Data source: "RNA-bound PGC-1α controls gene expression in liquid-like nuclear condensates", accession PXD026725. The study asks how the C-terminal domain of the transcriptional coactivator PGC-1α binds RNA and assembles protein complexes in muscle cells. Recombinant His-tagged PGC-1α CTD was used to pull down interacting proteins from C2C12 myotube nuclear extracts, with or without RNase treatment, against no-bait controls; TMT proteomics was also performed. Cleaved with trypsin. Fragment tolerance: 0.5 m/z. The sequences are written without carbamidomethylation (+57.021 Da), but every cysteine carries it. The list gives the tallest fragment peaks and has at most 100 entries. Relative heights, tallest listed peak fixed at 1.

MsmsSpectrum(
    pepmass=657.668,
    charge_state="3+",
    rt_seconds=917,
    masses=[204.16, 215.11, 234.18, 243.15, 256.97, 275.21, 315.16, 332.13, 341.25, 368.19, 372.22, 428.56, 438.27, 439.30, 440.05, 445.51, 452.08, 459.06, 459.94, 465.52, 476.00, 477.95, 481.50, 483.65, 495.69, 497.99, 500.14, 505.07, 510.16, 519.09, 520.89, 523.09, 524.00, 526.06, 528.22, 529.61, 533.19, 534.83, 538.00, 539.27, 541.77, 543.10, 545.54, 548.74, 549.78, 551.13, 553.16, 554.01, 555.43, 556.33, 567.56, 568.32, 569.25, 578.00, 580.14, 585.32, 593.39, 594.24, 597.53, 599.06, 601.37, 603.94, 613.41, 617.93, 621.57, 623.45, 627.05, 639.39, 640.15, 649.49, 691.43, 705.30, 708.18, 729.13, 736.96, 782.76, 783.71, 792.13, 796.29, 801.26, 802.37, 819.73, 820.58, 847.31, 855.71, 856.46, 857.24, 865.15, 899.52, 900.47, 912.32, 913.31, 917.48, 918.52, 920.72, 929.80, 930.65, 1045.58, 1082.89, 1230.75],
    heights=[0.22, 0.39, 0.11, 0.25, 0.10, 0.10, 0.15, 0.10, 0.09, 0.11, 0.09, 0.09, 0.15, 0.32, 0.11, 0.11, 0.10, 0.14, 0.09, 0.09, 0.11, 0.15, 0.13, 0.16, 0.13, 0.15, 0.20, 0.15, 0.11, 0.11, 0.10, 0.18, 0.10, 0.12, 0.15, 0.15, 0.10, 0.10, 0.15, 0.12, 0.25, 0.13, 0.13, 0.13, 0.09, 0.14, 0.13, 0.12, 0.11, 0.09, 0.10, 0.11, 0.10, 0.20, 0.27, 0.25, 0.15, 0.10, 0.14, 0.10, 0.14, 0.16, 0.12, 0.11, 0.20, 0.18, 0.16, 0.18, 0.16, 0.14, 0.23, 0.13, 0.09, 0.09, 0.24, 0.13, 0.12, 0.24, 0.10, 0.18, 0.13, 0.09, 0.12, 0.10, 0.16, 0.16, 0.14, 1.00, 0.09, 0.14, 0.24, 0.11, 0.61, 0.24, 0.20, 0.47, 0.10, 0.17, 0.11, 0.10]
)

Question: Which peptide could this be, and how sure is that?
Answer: IEGAQNQGKKPEGTSNQGK (99%)

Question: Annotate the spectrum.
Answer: 204.16 -> y2+, 332.13 -> y3+, 691.43 -> y7+, 917.48 -> y9+, 1045.58 -> y10+, 1230.75 -> y12+, 736.96 -> y14++, 865.15 -> y17++, 929.80 -> y18++, 243.15 -> b2+, 613.41 -> b6+, 820.58 -> b16++, 315.16 -> y3-NH3+, 215.11 -> a2+, 918.52 -> y9+ 13C

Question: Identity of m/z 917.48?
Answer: m/z 917.48 corresponds to y9+, i.e. the last 9 residues (PEGTSNQGK), charge 1+.